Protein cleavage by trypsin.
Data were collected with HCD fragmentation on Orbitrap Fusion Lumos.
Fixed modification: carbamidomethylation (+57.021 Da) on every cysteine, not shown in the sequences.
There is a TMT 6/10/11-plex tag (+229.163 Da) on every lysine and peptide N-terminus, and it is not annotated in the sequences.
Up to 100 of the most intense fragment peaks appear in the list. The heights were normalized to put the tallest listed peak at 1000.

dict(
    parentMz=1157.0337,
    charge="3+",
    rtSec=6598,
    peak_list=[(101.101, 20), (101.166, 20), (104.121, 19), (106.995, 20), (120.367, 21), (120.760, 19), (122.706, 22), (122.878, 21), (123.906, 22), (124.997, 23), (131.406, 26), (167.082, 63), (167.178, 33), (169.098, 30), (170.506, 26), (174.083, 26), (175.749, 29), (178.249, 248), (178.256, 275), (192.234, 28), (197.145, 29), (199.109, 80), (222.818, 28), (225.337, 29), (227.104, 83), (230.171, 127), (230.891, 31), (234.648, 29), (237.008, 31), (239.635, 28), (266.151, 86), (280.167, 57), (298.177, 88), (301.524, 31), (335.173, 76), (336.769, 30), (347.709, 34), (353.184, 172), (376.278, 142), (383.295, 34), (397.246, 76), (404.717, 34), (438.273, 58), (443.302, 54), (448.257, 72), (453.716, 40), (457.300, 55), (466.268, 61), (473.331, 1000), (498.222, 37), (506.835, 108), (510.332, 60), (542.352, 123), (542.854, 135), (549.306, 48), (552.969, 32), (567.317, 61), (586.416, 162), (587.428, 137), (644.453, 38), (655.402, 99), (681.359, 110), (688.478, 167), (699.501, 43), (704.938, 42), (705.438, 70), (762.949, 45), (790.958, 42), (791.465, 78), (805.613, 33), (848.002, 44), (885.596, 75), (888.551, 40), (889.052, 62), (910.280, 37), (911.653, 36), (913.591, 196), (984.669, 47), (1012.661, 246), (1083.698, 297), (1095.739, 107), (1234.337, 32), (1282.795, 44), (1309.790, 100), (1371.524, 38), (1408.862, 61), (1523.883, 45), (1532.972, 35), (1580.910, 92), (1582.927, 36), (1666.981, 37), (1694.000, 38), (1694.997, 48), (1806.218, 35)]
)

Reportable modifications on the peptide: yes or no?
Yes. Modification(s): deamidation on N11.

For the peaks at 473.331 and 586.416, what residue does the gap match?
The separation is 113.085, consistent with leucine or isoleucine (L/I) at residue mass 113.084.

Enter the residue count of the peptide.
A total of 28 residues.

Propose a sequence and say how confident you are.
- KTPGAVAPEVN[Deamidated]GLPPASITNPSLVIIPK	98%

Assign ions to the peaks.
169.10 -> int. AP, 199.11 -> int. TP, 227.10 -> int. PE, 230.17 -> intact tag, 266.15 -> int. PPA, 280.17 -> int. PSL-H2O, 298.18 -> int. PSL, 353.18 -> int. PPAS, 376.28 -> y1, 397.25 -> int. PSLV, 457.30 -> b5(2+), 466.27 -> int. PPASI, 473.33 -> y2, 498.22 -> int. PEVN[Deamidated]G, 506.84 -> b6(2+), 510.33 -> int. PSLVI, 542.35 -> b7(2+), 542.85 -> b7(2+) 13C, 567.32 -> int. PPASIT, 586.42 -> y3, 587.43 -> b1, 655.40 -> b9(2+), 688.48 -> b2, 699.50 -> y4, 704.94 -> b10(2+), 705.44 -> b10(2+) 13C, 790.96 -> b12(2+), 791.47 -> b12(2+) 13C, 885.60 -> a5, 888.55 -> y15(2+), 889.05 -> y15(2+) 13C, 911.65 -> y6, 913.59 -> b5, 984.67 -> a6, 1012.66 -> b6, 1083.70 -> b7, 1095.74 -> y8, 1309.79 -> b9, 1408.86 -> b10, 1523.88 -> b11, 1580.91 -> b12, 1694.00 -> b13, 1695.00 -> b13 13C

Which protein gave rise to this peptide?
4Fe-4S ferredoxin iron-sulfur binding domain protein (Dhaf_3360, B8G2M8), residues 196 to 223.

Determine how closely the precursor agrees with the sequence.
The calculated value is m/z 1157.0265, and the resulting error is +6.2 ppm.